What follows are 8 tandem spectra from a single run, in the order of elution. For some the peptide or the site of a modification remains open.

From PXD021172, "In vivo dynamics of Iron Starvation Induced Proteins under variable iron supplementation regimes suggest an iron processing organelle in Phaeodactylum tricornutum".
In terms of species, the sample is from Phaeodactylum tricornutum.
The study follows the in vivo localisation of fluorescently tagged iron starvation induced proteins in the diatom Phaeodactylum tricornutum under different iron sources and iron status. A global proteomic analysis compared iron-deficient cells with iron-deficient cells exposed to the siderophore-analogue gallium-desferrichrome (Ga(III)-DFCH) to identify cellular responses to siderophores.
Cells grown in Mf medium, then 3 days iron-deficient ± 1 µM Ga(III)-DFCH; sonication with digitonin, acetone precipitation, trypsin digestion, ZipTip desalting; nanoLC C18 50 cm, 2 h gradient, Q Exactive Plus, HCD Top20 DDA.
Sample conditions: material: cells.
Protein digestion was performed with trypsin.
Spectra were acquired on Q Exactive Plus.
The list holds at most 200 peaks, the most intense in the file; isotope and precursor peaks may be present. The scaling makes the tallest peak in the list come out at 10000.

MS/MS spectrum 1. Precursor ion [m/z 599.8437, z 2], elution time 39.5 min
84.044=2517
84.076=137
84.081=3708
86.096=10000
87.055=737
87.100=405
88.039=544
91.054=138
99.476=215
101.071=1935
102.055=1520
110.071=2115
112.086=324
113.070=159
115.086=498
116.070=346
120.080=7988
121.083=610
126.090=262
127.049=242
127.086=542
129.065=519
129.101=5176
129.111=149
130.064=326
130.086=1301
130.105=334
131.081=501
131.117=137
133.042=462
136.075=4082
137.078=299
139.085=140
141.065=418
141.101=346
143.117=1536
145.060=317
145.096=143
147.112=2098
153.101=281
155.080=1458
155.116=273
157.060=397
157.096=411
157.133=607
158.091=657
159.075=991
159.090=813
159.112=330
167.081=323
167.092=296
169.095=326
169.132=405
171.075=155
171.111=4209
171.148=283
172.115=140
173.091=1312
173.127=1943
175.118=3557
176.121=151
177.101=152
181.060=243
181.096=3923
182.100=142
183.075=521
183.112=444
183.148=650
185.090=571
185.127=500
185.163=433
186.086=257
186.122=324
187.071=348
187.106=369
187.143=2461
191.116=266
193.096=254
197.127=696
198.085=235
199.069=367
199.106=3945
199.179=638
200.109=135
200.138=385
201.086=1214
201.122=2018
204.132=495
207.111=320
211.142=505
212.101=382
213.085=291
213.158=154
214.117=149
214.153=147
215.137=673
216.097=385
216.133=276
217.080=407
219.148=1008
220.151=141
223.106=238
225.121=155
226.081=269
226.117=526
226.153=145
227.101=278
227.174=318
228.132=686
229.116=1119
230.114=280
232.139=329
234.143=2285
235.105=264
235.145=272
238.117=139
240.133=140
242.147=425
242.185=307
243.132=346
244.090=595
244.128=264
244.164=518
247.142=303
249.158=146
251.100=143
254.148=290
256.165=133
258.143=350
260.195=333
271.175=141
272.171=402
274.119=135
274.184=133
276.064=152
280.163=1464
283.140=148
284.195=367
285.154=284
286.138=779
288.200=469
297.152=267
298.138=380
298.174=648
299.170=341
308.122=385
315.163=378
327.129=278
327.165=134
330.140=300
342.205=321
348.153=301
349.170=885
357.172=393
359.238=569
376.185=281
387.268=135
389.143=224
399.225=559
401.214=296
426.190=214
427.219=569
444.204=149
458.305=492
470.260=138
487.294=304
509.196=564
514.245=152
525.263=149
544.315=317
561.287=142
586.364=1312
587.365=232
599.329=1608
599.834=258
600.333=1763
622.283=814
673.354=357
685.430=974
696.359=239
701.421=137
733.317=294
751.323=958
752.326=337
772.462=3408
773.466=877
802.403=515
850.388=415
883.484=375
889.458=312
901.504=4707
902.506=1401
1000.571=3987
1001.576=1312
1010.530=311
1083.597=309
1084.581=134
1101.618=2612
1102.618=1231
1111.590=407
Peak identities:
84.044,Imm-E-18
86.096,Imm-L/I
87.100,Imm-L/I isotope
101.071,Imm-Q
102.055,Imm-E
112.086,Imm-R-17
129.111,Imm-R
158.091,y1-17
171.111,a2
172.115,a2 isotope
175.118,y1
176.121,y1 isotope
181.096,b2-18
182.100,b2-18 isotope
199.106,b2
200.109,b2 isotope
271.175,y2-17
280.163,b3-18
284.195,internal VAL
288.200,y2
297.152,internal SVQ-18
298.174,b3
299.170,internal QVA
315.163,internal SVQ
359.238,y3
427.219,b4
444.204,internal ESVQ
458.305,y4
514.245,b5
586.364,y5
587.365,y5 isotope
599.834,precursor^2
685.430,y6
772.462,y7
773.466,y7 isotope
901.504,y8
902.506,y8 isotope
1000.571,y9
1001.576,y9 isotope
1101.618,y10
1102.618,y10 isotope
Candidates:
#1 PTVESVQVALR, probability 99%

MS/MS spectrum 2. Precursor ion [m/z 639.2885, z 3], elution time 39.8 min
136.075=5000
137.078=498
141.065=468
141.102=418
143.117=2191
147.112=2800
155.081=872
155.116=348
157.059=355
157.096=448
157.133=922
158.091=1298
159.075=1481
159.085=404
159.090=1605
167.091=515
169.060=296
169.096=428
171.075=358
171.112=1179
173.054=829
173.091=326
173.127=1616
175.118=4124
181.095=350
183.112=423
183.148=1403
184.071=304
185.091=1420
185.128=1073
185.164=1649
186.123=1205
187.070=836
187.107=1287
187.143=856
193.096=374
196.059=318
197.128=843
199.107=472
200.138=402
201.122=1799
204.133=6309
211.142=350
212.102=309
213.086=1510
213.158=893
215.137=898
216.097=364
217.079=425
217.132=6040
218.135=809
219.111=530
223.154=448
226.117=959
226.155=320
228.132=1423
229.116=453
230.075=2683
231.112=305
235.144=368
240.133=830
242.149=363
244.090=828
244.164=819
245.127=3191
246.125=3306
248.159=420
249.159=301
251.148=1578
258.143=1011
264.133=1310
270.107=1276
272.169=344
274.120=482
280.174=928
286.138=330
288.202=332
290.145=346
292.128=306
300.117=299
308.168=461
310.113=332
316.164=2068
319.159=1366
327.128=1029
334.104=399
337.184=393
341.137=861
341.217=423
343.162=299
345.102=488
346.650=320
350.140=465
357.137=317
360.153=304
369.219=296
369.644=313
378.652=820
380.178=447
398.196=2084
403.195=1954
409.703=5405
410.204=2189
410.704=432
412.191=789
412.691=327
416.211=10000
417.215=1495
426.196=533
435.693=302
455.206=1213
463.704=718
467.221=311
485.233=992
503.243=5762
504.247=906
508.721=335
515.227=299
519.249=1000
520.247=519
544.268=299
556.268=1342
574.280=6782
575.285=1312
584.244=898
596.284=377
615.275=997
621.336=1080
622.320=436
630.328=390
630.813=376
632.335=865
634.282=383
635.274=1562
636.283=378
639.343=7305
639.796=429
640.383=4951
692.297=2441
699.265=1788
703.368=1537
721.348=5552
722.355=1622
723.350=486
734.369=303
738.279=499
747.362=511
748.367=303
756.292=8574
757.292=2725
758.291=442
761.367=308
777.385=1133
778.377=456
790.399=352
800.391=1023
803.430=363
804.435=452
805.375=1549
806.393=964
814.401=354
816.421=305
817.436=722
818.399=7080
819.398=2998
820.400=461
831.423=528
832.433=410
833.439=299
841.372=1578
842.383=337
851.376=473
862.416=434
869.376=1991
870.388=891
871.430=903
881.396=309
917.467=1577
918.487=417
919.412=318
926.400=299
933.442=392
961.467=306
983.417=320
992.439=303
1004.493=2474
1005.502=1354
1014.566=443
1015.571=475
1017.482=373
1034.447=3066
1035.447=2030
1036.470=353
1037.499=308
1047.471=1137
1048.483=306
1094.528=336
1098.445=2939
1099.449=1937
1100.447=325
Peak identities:
141.065,internal AS-18
143.117,internal GL-28
147.112,y1
157.096,internal SP-28
159.075,internal AS
167.091,a1
171.112,internal GL
173.054,internal DG
185.091,internal SP
186.123,y2-18
187.107,y2-17
204.133,y2
213.086,internal DP
217.132,internal PF-28
218.135,internal PF-28 isotope
219.111,internal FA
228.132,internal GLG
230.075,internal GGD
245.127,internal PF
270.107,internal GDP
280.174,a2
286.138,internal DGL
300.117,internal SPD
308.168,b2
316.164,internal PFA
319.159,y3
327.128,internal GGDP
341.137,b5-18^2
343.162,internal DGLG
350.140,b5^2
357.137,internal SPDG
360.153,internal DPF
369.644,b6-18^2
378.652,b6^2
403.195,internal PFAS
409.703,y8^2
410.204,y8^2 isotope
410.704,y8^2 2nd isotope
416.211,y4
417.215,y4 isotope
455.206,b3
463.704,b8^2
467.221,y9^2
485.233,y5-18
503.243,y5
504.247,y5 isotope
515.227,y11-18^2
520.247,b4-64
556.268,y6-18
574.280,y6
575.285,y6 isotope
584.244,b4
615.275,internal PFASPD
635.274,b5-64
636.283,b5-64 isotope
692.297,b6-64
699.265,b5
721.348,y7
722.355,y7 isotope
738.279,b6-18
756.292,b6
757.292,b6 isotope
758.291,b6 2nd isotope
800.391,y8-18
805.375,b7-64
818.399,y8
819.398,y8 isotope
820.400,y8 2nd isotope
869.376,b7
926.400,b8
983.417,b9
1034.447,b10-64
1035.447,b10-64 isotope
1047.471,y11
1048.483,y11 isotope
1098.445,b10
1099.449,b10 isotope
1100.447,b10 2nd isotope
Candidates:
#1 H[+57.0215]LM[+15.9949]EDGLGGDPFASPDGK, probability 40%
#2 [+57.0215]-HLM[+15.9949]EDGLGGDPFASPDGK, probability 25%
#3 HLM[+15.9949]E[+57.0215]DGLGGDPFASPDGK, probability 5%
#4 none of these, probability 30%
The peaks do not settle the modification site.

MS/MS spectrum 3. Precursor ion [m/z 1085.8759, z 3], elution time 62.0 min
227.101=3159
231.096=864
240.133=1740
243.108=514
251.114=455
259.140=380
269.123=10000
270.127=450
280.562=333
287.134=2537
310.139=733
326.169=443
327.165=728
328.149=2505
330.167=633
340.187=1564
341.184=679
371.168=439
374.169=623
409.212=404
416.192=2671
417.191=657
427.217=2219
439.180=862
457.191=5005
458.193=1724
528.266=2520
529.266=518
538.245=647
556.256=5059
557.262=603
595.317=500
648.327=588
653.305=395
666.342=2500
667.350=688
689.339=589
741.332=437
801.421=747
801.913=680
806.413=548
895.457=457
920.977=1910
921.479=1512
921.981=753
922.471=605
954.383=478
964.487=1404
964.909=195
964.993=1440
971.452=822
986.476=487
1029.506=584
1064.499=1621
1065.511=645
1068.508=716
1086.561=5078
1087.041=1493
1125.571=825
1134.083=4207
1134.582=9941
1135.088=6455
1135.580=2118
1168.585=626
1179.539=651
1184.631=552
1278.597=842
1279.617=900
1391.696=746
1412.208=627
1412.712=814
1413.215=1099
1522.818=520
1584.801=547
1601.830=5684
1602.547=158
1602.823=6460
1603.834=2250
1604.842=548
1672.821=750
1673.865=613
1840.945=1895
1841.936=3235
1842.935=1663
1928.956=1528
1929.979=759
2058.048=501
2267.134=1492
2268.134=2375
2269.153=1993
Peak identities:
240.133,internal PAA
259.140,a3
269.123,b3-18
270.127,b3-18 isotope
287.134,b3
310.139,internal PET-18
326.169,internal EVP
327.165,internal SPAA
328.149,internal PET
330.167,y3-17
340.187,internal PIE
374.169,internal FPE
416.192,b4-18
417.191,b4-18 isotope
427.217,internal TEVP
457.191,internal PETE
458.193,internal PETE isotope
556.256,internal PETEV
557.262,internal PETEV isotope
801.421,y14^2
806.413,y7
920.977,y17^2
921.479,y17^2 isotope
921.981,y17^2 2nd isotope
964.487,y18^2
964.993,y18^2 isotope
971.452,b9-18
1064.499,y9
1065.511,y9 isotope
1068.508,b10-18
1125.571,y21-17^2
1134.083,y21^2
1134.582,y21^2 isotope
1135.088,y21^2 2nd isotope
1179.539,y10
1278.597,y11
1391.696,y12
1584.801,y14-17
1601.830,y14
1602.823,y14 isotope
1603.834,y14 2nd isotope
1604.842,y14 3rd isotope
1840.945,y17
1841.936,y17 isotope
1842.935,y17 2nd isotope
2267.134,y21
2268.134,y21 isotope
2269.153,y21 2nd isotope
Candidates:
#1 NATFPETEVPIESPAAPLIVDEEK[+14.0157]TESAEK, probability 20%
#2 NATFPETEVPIESPAAPLIVDEEKTE[+14.0157]SAEK, probability 10%
#3 NATFPETEVPIESPAAPLIVDEEKTESAE[+14.0157]K, probability 5%
#4 none of these, probability 65%
The peaks do not settle the modification site.

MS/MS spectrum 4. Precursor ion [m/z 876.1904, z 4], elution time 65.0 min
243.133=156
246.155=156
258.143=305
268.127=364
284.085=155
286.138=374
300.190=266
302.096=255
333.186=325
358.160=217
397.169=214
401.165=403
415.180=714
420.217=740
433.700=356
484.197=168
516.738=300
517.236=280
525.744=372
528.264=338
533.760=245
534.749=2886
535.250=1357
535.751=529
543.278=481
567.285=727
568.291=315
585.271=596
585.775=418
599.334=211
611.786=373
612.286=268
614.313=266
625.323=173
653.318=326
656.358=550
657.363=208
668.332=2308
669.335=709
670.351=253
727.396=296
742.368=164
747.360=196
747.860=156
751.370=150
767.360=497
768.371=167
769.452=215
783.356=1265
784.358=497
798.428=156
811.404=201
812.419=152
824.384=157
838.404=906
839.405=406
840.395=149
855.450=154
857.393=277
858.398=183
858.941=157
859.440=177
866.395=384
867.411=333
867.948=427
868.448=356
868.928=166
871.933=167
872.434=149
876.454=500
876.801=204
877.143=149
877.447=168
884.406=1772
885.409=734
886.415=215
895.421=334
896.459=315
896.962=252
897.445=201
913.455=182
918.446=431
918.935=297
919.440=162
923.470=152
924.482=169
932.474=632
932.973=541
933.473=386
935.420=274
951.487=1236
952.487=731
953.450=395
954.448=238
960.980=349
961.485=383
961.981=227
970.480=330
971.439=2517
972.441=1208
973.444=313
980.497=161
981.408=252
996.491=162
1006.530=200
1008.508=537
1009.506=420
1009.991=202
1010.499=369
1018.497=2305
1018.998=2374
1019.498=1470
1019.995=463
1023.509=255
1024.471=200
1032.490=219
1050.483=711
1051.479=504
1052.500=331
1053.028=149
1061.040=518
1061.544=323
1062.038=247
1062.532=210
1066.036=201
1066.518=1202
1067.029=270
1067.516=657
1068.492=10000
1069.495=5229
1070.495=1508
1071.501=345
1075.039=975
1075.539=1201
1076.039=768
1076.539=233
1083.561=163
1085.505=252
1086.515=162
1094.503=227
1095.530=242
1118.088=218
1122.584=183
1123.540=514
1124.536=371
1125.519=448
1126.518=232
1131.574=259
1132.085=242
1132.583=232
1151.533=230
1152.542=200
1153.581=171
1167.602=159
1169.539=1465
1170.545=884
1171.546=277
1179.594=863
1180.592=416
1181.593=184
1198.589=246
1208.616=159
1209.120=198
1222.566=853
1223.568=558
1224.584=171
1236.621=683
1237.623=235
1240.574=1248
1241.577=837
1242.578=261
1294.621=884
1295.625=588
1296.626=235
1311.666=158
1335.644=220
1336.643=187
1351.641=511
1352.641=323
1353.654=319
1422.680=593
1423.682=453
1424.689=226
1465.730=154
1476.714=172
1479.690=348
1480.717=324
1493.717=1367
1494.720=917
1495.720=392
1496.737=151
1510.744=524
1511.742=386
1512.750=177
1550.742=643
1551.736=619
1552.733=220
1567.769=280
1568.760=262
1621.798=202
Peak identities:
243.133,internal IE
246.155,y2
258.143,internal D[+57.0215]L-28
284.085,internal ED[+57.0215]-18
286.138,internal D[+57.0215]L
300.190,b3
302.096,internal ED[+57.0215]
333.186,y3
397.169,internal IED[+57.0215]-18
401.165,internal PSTD
415.180,internal IED[+57.0215]
420.217,y4
433.700,y8-18^2
525.744,y10-18^2
528.264,internal IED[+57.0215]L
533.760,b10^2
534.749,y10^2
535.250,y10^2 isotope
535.751,y10^2 2nd isotope
543.278,internal KIED[+57.0215]
567.285,y5
568.291,y5 isotope
585.271,y11^2
585.775,y11^2 isotope
611.786,y12-18^2
612.286,y12-18^2 isotope
625.323,a6
653.318,b6
668.332,y6
669.335,y6 isotope
747.360,b14^2
747.860,b14^2 isotope
767.360,b7
783.356,y7
784.358,y7 isotope
811.404,b15^2
838.404,b8
839.405,b8 isotope
858.941,b16-18^2
859.440,b16-18^2 isotope
866.395,y8-18
867.948,b16^2
868.448,b16^2 isotope
871.933,precursor-17^4
884.406,y8
885.409,y8 isotope
886.415,y8 2nd isotope
923.470,b17-18^2
932.474,b17^2
932.973,b17^2 isotope
933.473,b17^2 2nd isotope
951.487,b9
952.487,b9 isotope
971.439,y9
972.441,y9 isotope
973.444,y9 2nd isotope
996.491,y18-17^2
1009.991,b18-17^2
1010.499,b18-17^2 isotope
1018.497,b18^2
1018.998,b18^2 isotope
1019.498,b18^2 2nd isotope
1019.995,b18^2 3rd isotope
1050.483,y10-18
1051.479,y10-18 isotope
1066.036,b19-18^2
1066.518,b10
1067.516,b10 isotope
1068.492,y10
1069.495,y10 isotope
1070.495,y10 2nd isotope
1071.501,y10 3rd isotope
1075.039,b19^2
1075.539,b19^2 isotope
1076.039,b19^2 2nd isotope
1076.539,b19^2 3rd isotope
1122.584,b20-18^2
1131.574,b20^2
1132.085,b20^2 isotope
1132.583,b20^2 2nd isotope
1151.533,y11-18
1152.542,y11-18 isotope
1169.539,y11
1170.545,y11 isotope
1171.546,y11 2nd isotope
1179.594,b11
1180.592,b11 isotope
1181.593,b11 2nd isotope
1208.616,b22-18^2
1209.120,b22-18^2 isotope
1222.566,y12-18
1223.568,y12-18 isotope
1240.574,y12
1241.577,y12 isotope
1242.578,y12 2nd isotope
1294.621,b12
1295.625,b12 isotope
1296.626,b12 2nd isotope
1335.644,y13-18
1336.643,y13-18 isotope
1422.680,b13
1423.682,b13 isotope
1424.689,b13 2nd isotope
1493.717,b14
1494.720,b14 isotope
1495.720,b14 2nd isotope
1621.798,b15
Candidates:
#1 TVVTDHNAIDLDQAKIED[+57.0215]LLATPSTDTFSSAR, probability 40%
#2 TVVTDHNAIDLDQAKIE[+57.0215]DLLATPSTDTFSSAR, probability 30%
#3 none of these, probability 30%
The peaks do not settle the modification site.

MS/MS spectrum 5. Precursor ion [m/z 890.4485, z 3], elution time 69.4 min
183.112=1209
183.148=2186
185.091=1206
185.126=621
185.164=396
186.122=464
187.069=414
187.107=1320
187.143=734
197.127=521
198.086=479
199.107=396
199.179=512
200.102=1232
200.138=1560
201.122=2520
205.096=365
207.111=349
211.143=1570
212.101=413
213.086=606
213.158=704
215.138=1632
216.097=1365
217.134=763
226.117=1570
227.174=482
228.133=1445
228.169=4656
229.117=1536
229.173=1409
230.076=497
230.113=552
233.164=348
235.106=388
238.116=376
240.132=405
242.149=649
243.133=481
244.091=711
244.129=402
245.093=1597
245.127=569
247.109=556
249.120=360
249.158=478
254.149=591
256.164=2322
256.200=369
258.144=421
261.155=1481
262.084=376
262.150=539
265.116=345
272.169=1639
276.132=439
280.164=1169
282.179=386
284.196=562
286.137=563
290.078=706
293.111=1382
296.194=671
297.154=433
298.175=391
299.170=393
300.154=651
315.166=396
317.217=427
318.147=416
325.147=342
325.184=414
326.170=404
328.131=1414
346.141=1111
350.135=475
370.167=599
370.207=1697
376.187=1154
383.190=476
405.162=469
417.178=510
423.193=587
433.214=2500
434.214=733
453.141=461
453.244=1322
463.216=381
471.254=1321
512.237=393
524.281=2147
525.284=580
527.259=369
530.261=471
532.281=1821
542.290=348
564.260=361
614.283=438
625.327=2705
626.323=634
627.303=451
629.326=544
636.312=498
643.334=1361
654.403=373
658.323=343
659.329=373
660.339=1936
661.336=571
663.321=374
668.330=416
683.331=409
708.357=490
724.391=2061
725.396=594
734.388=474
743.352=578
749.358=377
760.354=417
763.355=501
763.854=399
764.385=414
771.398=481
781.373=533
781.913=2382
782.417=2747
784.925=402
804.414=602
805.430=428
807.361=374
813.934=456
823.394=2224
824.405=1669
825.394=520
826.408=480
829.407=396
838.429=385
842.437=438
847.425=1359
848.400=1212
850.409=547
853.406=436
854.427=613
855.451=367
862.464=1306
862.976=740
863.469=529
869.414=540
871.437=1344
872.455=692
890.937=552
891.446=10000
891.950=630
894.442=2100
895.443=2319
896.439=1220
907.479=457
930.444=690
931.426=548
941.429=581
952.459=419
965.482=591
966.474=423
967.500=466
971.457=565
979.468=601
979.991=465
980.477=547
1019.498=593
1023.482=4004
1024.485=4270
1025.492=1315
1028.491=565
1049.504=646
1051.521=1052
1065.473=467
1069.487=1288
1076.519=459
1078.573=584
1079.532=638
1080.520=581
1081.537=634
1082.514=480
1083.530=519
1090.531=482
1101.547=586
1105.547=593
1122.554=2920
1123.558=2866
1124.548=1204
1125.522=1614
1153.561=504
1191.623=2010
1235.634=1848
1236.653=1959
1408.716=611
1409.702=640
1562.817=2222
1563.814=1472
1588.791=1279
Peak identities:
228.169,a2
229.173,a2 isotope
245.127,y2-17
256.164,b2
262.150,y2
284.196,internal ALV
297.154,internal VNT-18
300.154,internal VEA
315.166,internal VNT
328.131,internal PM[+15.9949]T-18
346.141,internal PM[+15.9949]T
370.207,b3
376.187,internal VEF
417.178,internal PM[+15.9949]TA
433.214,y4
434.214,y4 isotope
453.244,b4-18
463.216,internal VEAY
471.254,b4
524.281,b5-18
525.284,b5-18 isotope
530.261,internal PM[+15.9949]TAL
532.281,y5
542.290,b5
625.327,b6-18
629.326,internal PM[+15.9949]TALV
643.334,b6
660.339,y6
661.336,y6 isotope
724.391,b7-18
725.396,b7-18 isotope
823.394,y7
826.408,y15^2
854.427,b8-17
894.442,y8
895.443,y8 isotope
896.439,y8 2nd isotope
1023.482,y9
1024.485,y9 isotope
1025.492,y9 2nd isotope
1122.554,y10
1123.558,y10 isotope
1235.634,y11
Candidates:
#1 [+57.0215]-VVNTATVEFPM[+15.9949]TALVEAYQVGNSR, probability 70%
#2 none of these, probability 30%

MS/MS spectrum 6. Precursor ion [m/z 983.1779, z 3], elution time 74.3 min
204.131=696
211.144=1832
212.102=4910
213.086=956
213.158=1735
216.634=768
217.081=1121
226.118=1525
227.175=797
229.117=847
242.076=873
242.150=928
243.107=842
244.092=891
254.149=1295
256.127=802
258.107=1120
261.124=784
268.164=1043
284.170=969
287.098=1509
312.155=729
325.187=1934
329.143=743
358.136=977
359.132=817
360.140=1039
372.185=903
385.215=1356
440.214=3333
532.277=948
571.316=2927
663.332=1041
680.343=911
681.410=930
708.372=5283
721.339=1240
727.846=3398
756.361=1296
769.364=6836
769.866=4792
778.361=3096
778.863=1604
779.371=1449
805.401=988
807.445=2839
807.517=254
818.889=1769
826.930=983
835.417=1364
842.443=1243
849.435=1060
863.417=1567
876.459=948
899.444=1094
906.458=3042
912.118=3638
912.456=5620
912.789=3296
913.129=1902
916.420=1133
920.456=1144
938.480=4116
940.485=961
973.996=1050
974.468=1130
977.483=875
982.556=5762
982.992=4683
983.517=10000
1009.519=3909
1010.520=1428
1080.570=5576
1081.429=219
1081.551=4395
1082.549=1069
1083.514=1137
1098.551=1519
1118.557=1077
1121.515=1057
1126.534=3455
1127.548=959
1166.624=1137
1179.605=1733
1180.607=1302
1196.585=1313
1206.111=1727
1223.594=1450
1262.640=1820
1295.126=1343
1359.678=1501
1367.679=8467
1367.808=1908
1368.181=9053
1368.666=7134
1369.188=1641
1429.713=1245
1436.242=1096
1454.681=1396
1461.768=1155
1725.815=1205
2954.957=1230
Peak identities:
213.158,b2
242.150,internal VAA
258.107,internal ADA
284.170,y2
325.187,internal IPN
360.140,internal EET
385.215,y3
440.214,internal PNLD
532.277,y10-17^2
571.316,y5
708.372,y6
805.401,y15^2
807.445,y7
912.118,y25^3
912.456,y25^3 isotope
912.789,y25^3 2nd isotope
913.129,y25^3 3rd isotope
938.480,y8
1009.519,y9
1010.520,y9 isotope
1080.570,y10
1098.551,y20^2
1179.605,b22-18^2
1196.585,y22-18^2
1223.594,b23-17^2
1262.640,y12-18
1367.679,y25^2
1368.181,y25^2 isotope
Candidates:
#1 VIPNLDVFRPADAEETVAAMVHSVTHK with an M+1 precursor, probability 90%

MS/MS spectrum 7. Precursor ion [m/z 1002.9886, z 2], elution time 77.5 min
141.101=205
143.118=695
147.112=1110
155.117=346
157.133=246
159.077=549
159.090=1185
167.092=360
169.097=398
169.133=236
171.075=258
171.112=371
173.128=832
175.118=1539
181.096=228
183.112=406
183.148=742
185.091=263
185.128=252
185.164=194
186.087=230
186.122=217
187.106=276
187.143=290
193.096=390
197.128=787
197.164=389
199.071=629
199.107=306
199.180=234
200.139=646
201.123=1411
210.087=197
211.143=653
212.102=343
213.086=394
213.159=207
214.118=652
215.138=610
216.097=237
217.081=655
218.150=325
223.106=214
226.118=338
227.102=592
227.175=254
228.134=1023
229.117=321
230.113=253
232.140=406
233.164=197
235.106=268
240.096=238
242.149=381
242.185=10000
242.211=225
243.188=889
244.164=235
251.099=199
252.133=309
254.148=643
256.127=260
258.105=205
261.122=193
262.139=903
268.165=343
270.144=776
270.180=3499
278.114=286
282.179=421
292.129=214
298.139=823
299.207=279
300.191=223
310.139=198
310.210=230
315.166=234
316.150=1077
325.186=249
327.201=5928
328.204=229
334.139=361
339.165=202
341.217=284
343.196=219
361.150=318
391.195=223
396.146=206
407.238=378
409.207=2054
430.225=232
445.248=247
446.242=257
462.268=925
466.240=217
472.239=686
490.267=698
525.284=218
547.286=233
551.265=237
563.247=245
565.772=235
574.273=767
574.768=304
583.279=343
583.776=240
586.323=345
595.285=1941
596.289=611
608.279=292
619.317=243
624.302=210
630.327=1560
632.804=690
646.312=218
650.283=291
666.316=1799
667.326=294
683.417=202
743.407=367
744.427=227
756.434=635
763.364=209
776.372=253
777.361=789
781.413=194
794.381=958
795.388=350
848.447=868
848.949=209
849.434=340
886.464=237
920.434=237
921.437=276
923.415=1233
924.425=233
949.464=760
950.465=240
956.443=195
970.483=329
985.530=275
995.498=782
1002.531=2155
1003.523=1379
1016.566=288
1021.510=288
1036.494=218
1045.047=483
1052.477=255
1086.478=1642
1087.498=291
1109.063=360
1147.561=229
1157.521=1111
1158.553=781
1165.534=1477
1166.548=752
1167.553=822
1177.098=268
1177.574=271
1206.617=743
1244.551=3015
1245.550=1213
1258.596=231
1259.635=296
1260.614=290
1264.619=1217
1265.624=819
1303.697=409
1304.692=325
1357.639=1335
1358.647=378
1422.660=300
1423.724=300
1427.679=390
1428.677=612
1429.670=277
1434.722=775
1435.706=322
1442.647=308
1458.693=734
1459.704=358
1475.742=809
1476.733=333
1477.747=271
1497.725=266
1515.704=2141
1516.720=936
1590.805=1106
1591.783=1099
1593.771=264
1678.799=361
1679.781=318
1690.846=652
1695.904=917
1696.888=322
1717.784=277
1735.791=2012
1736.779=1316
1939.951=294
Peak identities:
143.118,internal LG-28
147.112,y1
159.077,internal GT
159.090,Imm-W
171.112,internal LG
173.128,internal LS-28
183.112,internal LS-18
187.143,internal TL-28
197.128,internal TL-18
201.123,internal LS
215.138,internal TL
230.113,internal EQ-28
235.106,internal AY
240.096,internal EQ-18
242.185,a2
243.188,a2 isotope
258.105,internal EQ
262.139,y2
270.180,b2
278.114,internal GYG
299.207,a3
327.201,b3
328.204,b3 isotope
391.195,y3-18
409.207,y3
462.268,a4
490.267,b4
547.286,b5
595.285,y4
596.289,y4 isotope
630.327,b6-18
666.316,y5
743.407,b7-18
776.372,y6-18
794.381,y6
795.388,y6 isotope
848.447,b8
923.415,y7
924.425,y7 isotope
1086.478,y8
1157.521,y9
1244.551,y10
1245.550,y10 isotope
1357.639,y11
1358.647,y11 isotope
1458.693,y12
1459.704,y12 isotope
1515.704,y13
1516.720,y13 isotope
1717.784,y15-18
1735.791,y15
Candidates:
#1 [+57.0215]-VLGYGTLSAYEQAWFDK, probability 70%
#2 none of these, probability 30%

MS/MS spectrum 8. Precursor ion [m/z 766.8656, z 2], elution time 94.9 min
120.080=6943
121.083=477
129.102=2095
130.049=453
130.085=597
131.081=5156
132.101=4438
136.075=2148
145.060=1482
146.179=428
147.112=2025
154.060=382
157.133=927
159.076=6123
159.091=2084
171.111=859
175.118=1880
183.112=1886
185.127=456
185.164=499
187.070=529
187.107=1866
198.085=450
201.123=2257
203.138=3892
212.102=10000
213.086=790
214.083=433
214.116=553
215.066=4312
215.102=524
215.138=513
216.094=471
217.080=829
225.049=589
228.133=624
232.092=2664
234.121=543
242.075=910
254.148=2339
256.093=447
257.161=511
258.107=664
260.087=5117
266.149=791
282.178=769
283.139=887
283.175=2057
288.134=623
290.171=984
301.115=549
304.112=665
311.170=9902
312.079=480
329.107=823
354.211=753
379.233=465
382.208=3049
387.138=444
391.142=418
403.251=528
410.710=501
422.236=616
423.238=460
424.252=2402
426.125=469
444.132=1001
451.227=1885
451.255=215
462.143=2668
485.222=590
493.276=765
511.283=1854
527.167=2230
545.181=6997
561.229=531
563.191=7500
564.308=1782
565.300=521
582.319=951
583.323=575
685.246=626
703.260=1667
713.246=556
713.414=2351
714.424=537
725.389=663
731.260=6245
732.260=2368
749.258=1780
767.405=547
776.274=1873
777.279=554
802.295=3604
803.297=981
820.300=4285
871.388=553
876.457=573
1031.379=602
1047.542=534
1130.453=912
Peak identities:
132.101,y1
145.060,a1
159.091,Imm-W
185.127,y2-18
203.138,y2
232.092,a2
242.075,b2-18
260.087,b2
283.139,internal APN
290.171,y3
304.112,internal SDT
311.170,internal PNV
329.107,b3-18
382.208,internal APNV
391.142,internal SSDT
403.251,y4
424.252,internal PNVL
444.132,b4-18
462.143,b4
511.283,internal PNVLS
545.181,b5-18
563.191,b5
582.319,internal PNVLSA
583.323,internal PNVLSA isotope
713.414,y7
731.260,b6-18
732.260,b6-18 isotope
749.258,b6
802.295,b7-18
803.297,b7-18 isotope
820.300,b7
1130.453,b10
Candidates:
#1 [+57.0215]-DSSDTWAPNVLSAL, probability 70%
#2 none of these, probability 30%